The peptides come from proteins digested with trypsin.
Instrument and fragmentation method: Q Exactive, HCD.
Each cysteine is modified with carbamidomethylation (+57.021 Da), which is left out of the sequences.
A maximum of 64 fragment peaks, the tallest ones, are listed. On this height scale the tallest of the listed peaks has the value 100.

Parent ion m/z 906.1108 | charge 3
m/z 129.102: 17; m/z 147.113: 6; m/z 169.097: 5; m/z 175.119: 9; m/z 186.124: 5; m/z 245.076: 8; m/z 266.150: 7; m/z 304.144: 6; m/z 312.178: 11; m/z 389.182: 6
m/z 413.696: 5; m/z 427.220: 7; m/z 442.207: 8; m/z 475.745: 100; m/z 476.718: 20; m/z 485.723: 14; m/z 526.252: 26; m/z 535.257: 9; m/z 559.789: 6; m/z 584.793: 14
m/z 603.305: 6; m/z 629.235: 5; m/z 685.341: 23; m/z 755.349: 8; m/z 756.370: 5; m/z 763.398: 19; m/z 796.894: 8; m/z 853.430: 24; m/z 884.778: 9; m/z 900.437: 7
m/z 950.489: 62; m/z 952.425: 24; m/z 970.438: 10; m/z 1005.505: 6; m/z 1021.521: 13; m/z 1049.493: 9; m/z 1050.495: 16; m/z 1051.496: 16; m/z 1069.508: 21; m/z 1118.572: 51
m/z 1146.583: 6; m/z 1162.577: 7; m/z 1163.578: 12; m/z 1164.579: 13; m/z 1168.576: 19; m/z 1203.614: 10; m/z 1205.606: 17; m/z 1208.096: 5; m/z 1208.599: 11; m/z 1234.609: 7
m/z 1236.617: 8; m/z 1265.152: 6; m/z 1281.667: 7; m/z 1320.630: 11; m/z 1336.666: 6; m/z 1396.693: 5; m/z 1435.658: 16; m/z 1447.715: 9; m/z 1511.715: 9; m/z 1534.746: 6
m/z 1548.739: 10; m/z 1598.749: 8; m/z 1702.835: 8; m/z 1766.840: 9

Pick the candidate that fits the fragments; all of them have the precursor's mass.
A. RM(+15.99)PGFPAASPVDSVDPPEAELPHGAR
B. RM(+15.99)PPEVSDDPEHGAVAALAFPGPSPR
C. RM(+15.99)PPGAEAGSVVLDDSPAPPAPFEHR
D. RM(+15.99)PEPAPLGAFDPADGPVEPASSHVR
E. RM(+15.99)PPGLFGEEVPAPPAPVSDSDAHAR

The answer is C.

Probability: 99%
Assigned peaks: 169.10 -> internal-PA | 175.12 -> y1 | 266.15 -> internal-PAP | 304.14 -> b2 | 312.18 -> y2 | 413.70 -> b8²⁺ | 427.22 -> y7²⁺ | 442.21 -> b9²⁺ | 475.75 -> y8²⁺ | 476.72 -> b10-H2O²⁺ | 485.72 -> b10²⁺ | 526.25 -> b11-H2O²⁺ | 535.26 -> b11²⁺ | 559.79 -> y10²⁺ | 584.79 -> b12²⁺ | 603.31 -> y11²⁺ | 685.34 -> y5 | 755.35 -> b7 | 853.43 -> y7 | 884.78 -> prec-CH4SO³⁺ | 900.44 -> prec-NH3³⁺ | 950.49 -> y8 | 952.43 -> b10-H2O | 970.44 -> b10 | 1005.51 -> b11-CH4SO | 1021.52 -> y9 | 1051.50 -> b11-H2O | 1069.51 -> b11 | 1118.57 -> y10 | 1168.58 -> b12 | 1205.61 -> y11 | 1281.67 -> b13 | 1320.63 -> y12 | 1396.69 -> b14 | 1435.66 -> y13 | 1447.72 -> b15-CH4SO | 1511.72 -> b15 | 1534.75 -> b16-CH4SO | 1548.74 -> y14 | 1598.75 -> b16 | 1702.84 -> b18-CH4SO | 1766.84 -> b18